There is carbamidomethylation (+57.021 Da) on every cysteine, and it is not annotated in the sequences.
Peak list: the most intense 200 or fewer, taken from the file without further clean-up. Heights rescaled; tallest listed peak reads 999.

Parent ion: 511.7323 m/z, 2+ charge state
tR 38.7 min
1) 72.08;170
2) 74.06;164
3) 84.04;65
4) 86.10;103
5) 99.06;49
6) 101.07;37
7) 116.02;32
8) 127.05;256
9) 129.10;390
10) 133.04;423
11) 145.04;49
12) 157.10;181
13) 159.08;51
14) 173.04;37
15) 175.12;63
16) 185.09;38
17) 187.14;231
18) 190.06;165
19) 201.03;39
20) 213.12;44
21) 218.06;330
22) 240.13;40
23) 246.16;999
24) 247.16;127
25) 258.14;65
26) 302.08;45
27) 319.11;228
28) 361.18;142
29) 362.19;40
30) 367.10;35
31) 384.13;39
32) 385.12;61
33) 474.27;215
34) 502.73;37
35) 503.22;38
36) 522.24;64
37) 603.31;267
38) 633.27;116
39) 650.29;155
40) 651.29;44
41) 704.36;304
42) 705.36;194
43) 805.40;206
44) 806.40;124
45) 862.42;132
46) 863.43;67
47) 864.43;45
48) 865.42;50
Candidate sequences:
- CGTTELDAR: high
Mods: only the fixed ones | Formula: C39H67N13O17S | Calculated mass: 1021.4499 Da | Error: +0.2 ppm | Intensity explained: 65% | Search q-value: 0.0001 | Neutral mass: 1021.450 Da | Residues whose order the peaks leave open: none
Peak labels:
y2	246.16
a1	133.04
b2	218.06
y6	704.36
y5	603.31
b3	319.11
y4	474.27
y7	805.40
y6+i	705.36
a2	190.06
immonium T	74.06
y3	361.18
y8	862.42
y2+i	247.16
y7+i	806.40
immonium L/I	86.10
y8+i	863.43
immonium E-H2O	84.04
y1	175.12
internal GT	159.08
parent-NH3²⁺	503.22
parent-H2O²⁺	502.73
Probably co-isolated: GVTIQCNTK, charge 2, m/z 510.76; its peaks: b2 157.10, b3 258.14, y4 522.24, y5 650.29, y7 864.43

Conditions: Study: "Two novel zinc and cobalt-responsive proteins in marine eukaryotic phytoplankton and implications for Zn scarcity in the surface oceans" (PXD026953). Conditions of this sample: organism: Thalassiosira pseudonana; strain: CCMP1335; material: whole cells; treatment: zinc added (no cobalt); time: log phase; medium: EDTA-buffered trace metal seawater medium. Digestion protease: trypsin. MS instrument: Q Exactive.